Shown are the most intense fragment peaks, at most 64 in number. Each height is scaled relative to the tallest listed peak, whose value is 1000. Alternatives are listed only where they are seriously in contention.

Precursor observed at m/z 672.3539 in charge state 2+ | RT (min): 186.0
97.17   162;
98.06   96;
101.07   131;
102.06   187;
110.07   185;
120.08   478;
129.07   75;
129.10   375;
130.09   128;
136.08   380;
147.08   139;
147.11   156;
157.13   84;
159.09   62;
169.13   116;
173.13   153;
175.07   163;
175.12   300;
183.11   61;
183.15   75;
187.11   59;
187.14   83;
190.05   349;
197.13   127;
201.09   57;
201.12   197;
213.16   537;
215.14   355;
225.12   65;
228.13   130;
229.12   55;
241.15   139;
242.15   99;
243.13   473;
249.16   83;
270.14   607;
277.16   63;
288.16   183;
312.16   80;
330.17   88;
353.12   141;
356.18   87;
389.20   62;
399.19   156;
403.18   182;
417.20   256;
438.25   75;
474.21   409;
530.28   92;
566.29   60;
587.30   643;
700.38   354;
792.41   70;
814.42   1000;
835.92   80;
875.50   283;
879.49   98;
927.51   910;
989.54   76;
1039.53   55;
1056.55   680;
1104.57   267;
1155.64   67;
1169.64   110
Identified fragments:
y1	175.12
y2	403.18
y3	474.21
y4	587.30
y5	700.38
y6	814.42
y7	927.51
y8	1056.55
y9	1169.64
b2	175.07
b3	288.16
b4	417.20
b5	530.28
y8-NH3	1039.53
b3-H2O	270.14
b4-H2O	399.19
a2	147.08
a4	389.20
SL-CO internal	173.13
SL-H2O internal	183.11
SL internal	201.12
LE-CO internal	215.14
LE-H2O internal	225.12
LN internal	228.13
LE internal	243.13
SLE-H2O internal	312.16
SLE internal	330.17
imm E	102.06
Possible peptides:
- SSLELNILAC(+125.05)R, 99%
Elemental formula: C57H98N16O19S
Theoretical neutral mass: 1342.6915 Da
Explained intensity: 60%
Organism: Drosophila melanogaster
Measured neutral mass: 1342.693 Da
Order not fixed by the main ion series: none

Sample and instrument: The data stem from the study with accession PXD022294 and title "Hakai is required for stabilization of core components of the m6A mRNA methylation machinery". The sample comes from Drosophila melanogaster. The peptides come from proteins digested with trypsin. Peptides were fragmented with HCD and the spectra were recorded on Q Exactive Plus.